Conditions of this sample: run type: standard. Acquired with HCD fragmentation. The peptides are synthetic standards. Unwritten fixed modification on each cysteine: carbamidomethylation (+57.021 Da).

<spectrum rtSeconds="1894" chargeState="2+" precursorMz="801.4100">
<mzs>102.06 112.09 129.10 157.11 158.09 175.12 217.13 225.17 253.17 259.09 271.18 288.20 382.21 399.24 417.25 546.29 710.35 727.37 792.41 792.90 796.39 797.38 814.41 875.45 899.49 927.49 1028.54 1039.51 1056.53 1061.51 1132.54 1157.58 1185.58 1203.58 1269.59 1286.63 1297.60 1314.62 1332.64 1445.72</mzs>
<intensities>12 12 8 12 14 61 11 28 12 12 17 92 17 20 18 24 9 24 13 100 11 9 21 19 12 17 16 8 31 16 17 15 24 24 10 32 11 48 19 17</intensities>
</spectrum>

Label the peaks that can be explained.
y1 +R	175.12
y2 +I	288.20
y3 +E	417.25
y4 +E	546.29
y7 +SLE	875.45
y9 +GE	1061.51
y10 +A	1132.54
y11 +A	1203.58
y12 +E	1332.64
y13 +L	1445.72
b3 +RLE	399.24
b7	727.37
b8 +S	814.41
b9 +L	927.49
b10 +E	1056.53
b11 +E	1185.58
b12 +E	1314.62
y1-18	157.11
y1-17	158.09
y2-17	271.18
b2-17	253.17
b3-17	382.21
b7-17	710.35
b8-18	796.39
b8-17	797.38
b10-17	1039.51
b12-17	1297.60
a9	899.49
a10	1028.54
a11	1157.58
a12	1286.63
precursor-18^2	792.41
precursor-17^2	792.90
int. EE	259.09
imm E	102.06
imm R-17	112.09

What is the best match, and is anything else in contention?
RLEAAGESLEEEIR 99%

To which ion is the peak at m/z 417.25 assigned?
m/z 417.25 is y3: the last 3 residues (EIR), charge 1+.

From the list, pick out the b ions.
b3, b7, b8, b9, b10, b11 and b12.

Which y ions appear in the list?
y1, y2, y3, y4, y7, y9, y10, y11, y12 and y13.

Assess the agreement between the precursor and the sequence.
Taking 801.4101 as the calculated m/z, the error equals -0.1 ppm.